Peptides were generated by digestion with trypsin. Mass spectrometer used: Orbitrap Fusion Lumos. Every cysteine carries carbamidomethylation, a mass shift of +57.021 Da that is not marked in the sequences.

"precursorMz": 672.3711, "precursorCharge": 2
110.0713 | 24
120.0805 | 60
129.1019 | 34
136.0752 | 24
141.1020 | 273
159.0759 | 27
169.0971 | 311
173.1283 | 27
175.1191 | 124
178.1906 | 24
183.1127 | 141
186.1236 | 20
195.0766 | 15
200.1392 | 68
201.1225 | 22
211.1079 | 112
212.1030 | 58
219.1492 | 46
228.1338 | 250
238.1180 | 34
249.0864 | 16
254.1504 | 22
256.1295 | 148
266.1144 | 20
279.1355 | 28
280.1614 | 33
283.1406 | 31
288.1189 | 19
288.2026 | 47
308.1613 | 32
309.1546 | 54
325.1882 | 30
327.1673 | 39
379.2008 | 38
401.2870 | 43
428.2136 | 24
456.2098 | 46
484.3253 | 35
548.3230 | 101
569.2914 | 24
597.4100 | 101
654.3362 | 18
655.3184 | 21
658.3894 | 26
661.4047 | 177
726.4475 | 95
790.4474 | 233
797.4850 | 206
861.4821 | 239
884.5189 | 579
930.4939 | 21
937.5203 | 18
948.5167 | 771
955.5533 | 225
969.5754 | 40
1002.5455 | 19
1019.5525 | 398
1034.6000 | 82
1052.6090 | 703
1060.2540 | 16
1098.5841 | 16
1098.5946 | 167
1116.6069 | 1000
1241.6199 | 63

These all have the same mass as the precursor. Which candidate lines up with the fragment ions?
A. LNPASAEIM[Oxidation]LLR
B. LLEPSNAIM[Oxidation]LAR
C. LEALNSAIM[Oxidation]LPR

A fits best.

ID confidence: very strong
Interpreted peaks: 141.1020: int(PA-CO), 159.0759: int(AS), 169.0971: int(PA), 175.1191: y1, 200.1392: a2, 211.1079: b2-NH3, 212.1030: int(NP), 228.1338: b2, 238.1180: int(PAS-H2O), 256.1295: int(PAS), 283.1406: int(NPA), 288.1189: int(SAE), 288.2026: y2, 308.1613: b3-NH3, 325.1882: b3, 327.1673: int(PASA), 379.2008: b4-NH3, 401.2870: y3, 456.2098: int(PASAE), 484.3253: y4-CH4SO, 548.3230: y4, 569.2914: int(PASAEI), 597.4100: y5-CH4SO, 661.4047: y5, 726.4475: y6-CH4SO, 790.4474: y6, 797.4850: y7-CH4SO, 861.4821: y7, 884.5189: y8-CH4SO, 948.5167: y8, 955.5533: y9-CH4SO, 1019.5525: y9, 1052.6090: y10-CH4SO, 1098.5946: y10-H2O, 1116.6069: y10